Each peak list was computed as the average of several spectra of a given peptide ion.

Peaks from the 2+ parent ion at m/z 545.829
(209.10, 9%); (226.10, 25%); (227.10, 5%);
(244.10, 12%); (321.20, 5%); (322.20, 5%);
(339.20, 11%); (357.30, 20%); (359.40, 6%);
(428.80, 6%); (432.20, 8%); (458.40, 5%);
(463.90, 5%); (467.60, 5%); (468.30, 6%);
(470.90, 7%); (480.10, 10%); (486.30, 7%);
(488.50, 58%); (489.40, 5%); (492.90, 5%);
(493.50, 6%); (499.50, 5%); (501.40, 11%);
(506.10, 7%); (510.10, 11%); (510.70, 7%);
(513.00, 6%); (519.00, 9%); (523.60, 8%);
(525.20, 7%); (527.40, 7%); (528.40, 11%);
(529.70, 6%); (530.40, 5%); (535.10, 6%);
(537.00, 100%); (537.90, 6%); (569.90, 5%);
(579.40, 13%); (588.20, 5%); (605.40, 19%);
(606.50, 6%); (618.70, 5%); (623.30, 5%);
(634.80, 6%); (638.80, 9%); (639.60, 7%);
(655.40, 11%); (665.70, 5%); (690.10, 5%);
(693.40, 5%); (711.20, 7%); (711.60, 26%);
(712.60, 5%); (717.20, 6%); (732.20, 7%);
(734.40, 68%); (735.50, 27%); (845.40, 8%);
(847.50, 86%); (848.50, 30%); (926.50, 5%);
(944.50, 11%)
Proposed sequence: DKIEFVIVK - almost certain
Modified residues: none
Calculated monoisotopic mass: 1089.6434 Da
Matched intensity: 60%
Source protein: Putative uncharacterized oxidoreductase C513.07 (SPAC513.07, Q9UT59)
Residues: 52-60
Organism: Schizosaccharomyces pombe
Matched peaks: precursor-H2O^2 (537.00); y7 (847.50); y6 (734.40); y8^2 (488.50); y7 M+1 (848.50); y6 M+1 (735.50); b2-H2O (226.10); b3 (357.30); y5 (605.40); b2 (244.10); b8 (944.50); b3-H2O (339.20); b7 (845.40); b4 (486.30); b4-H2O (468.30); y5 M+1 (606.50); y4 (458.40); b8-H2O (926.50)

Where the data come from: Sample origin: Schizosaccharomyces pombe. The fragmentation method was CID. MS2 resolution: low (0.5 m/z tolerance).